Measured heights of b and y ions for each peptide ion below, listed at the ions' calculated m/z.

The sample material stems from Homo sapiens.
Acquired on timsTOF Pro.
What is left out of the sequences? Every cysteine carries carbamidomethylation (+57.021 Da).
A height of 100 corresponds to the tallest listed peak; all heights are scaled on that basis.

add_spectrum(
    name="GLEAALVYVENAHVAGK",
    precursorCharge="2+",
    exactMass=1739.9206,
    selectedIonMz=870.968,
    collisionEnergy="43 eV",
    mz_array=[275.171, 300.155, 371.193, 374.240, 442.230, 511.299, 555.314, 582.336, 654.382, 696.379, 817.445, 825.421, 916.514, 924.490, 1087.553, 1186.621, 1230.636, 1299.706, 1370.743, 1466.764, 1537.801],
    intensity_array=[42, 39, 52, 49, 90, 27, 74, 40, 56, 56, 43, 65, 48, 56, 100, 45, 43, 35, 28, 40, 14],
    annotation=["y3", "b3", "b4", "y4", "b5", "y5", "b6", "y6", "b7", "y7", "b8", "y8", "b9", "y9", "y10", "y11", "b12", "y12", "y13", "b14", "b15"]
)

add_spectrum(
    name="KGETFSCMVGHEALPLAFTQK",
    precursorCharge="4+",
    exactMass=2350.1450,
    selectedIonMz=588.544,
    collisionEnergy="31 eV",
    mz_array=[262.147, 275.171, 315.166, 376.219, 402.734, 416.214, 471.196, 523.287, 563.282, 594.325, 617.771, 650.314, 656.356, 682.292, 707.409, 717.811, 771.411, 774.353, 804.461, 810.345, 822.879, 851.426, 879.421, 914.940, 917.545, 941.386, 988.583, 1038.998, 1040.454, 1097.475, 1117.625, 1234.534, 1311.706, 1363.577, 1547.698],
    intensity_array=[16, 17, 8, 15, 14, 8, 15, 52, 9, 100, 7, 29, 11, 64, 74, 59, 18, 65, 44, 7, 11, 15, 9, 10, 8, 3, 6, 10, 14, 30, 12, 5, 4, 10, 7],
    annotation=["y4++", "y2", "b3", "y3", "y7++", "b4", "b8++", "y4", "b5", "y5", "b11++", "b6", "y12++", "b12++", "y6", "b13++", "y14++", "b14++", "y7", "b7", "b15++", "y15++", "b16++", "b17++", "y8", "b8", "y9", "b19++", "b9", "b10", "y10", "b11", "y12", "b12", "b14"]
)

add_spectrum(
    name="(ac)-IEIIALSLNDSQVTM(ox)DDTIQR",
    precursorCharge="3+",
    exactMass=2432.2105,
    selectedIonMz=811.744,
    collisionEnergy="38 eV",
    mz_array=[926.441, 961.960, 995.446, 1018.502, 1075.044],
    intensity_array=[70, 72, 54, 34, 100],
    annotation=["y16++", "y17++", "y8", "y18++", "y19++"]
)

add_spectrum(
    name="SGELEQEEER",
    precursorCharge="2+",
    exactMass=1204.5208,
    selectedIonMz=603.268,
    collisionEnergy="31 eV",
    mz_array=[274.103, 304.162, 387.187, 433.204, 516.230, 562.247, 690.305, 819.348, 932.432, 1061.475],
    intensity_array=[34, 39, 49, 46, 12, 38, 50, 100, 54, 20],
    annotation=["b3", "y2", "b4", "y3", "b5", "y4", "y5", "y6", "y7", "y8"]
)

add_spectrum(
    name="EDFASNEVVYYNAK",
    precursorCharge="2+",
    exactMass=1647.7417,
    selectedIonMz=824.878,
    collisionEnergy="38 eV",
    mz_array=[392.145, 463.182, 495.256, 658.320, 664.257, 757.388, 793.300, 856.456, 892.368, 991.437, 1099.542, 1154.500, 1186.574, 1257.611],
    intensity_array=[77, 69, 82, 42, 71, 100, 37, 61, 34, 66, 34, 31, 76, 31],
    annotation=["b3", "b4", "y4", "y5", "b6", "y6", "b7", "y7", "b8", "b9", "y9", "b10", "y10", "y11"]
)

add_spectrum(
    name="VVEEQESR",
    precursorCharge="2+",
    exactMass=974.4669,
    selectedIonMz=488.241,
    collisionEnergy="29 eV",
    mz_array=[519.252, 585.288, 648.295, 777.337, 876.406],
    intensity_array=[64, 61, 22, 100, 25],
    annotation=["y4", "b5", "y5", "y6", "y7"]
)

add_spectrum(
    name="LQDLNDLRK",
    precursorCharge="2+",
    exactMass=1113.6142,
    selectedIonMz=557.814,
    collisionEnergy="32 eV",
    mz_array=[357.177, 416.298, 531.325, 645.368, 758.452, 873.479, 1001.537],
    intensity_array=[66, 96, 47, 58, 100, 61, 51],
    annotation=["b3", "y3", "y4", "y5", "y6", "y7", "y8"]
)

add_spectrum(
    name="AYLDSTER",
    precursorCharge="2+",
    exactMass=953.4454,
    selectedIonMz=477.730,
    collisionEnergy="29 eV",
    mz_array=[348.192, 405.209, 492.241, 607.268, 720.352, 883.416],
    intensity_array=[29, 32, 60, 100, 99, 34],
    annotation=["b3", "y3", "y4", "y5", "y6", "y7"]
)